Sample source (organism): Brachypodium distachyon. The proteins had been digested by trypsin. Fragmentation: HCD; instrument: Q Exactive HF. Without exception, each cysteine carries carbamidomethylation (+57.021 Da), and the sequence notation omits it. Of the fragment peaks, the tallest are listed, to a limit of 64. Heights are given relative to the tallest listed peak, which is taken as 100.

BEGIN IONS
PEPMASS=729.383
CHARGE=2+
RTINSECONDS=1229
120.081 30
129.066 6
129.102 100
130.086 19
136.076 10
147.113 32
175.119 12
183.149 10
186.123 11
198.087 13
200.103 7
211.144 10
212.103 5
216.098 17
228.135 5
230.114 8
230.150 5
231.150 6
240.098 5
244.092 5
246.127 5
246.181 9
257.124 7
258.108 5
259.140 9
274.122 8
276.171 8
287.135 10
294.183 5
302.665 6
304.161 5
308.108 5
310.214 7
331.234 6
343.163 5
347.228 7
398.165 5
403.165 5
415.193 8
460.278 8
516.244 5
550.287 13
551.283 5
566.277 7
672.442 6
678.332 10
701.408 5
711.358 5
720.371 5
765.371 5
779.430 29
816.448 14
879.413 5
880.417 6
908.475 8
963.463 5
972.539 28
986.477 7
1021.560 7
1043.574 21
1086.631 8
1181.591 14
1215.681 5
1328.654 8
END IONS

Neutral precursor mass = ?
Result 1456.751 Da; calc: (m/z − 1.00728) × 2.

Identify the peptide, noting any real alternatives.
1. ASGAQAGVDAAVEALK | 99%

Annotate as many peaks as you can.
y1-H2O 129.102, y1 147.113, y10 972.539, y11 1043.574, y1-NH3 130.086, b3 216.098, y8 816.448, b3-H2O 198.087, b4 287.135, a4 259.140, b5 415.193, y4 460.278, internal-GAQ 257.124, y3 331.234, precursor-H2O 2+ 720.371, internal-AGV 228.135, internal-AGVD 343.163, b5-NH3 398.165, internal-DAA 258.108
Probably mixed in: KFCLEPTSFTVK [z=2] - y2 246.181, b2 276.171, y3 347.228, b5 678.332, y7 779.430, y8 908.475, b8 963.463, y9 1021.560, y10 1181.591, y11 1328.654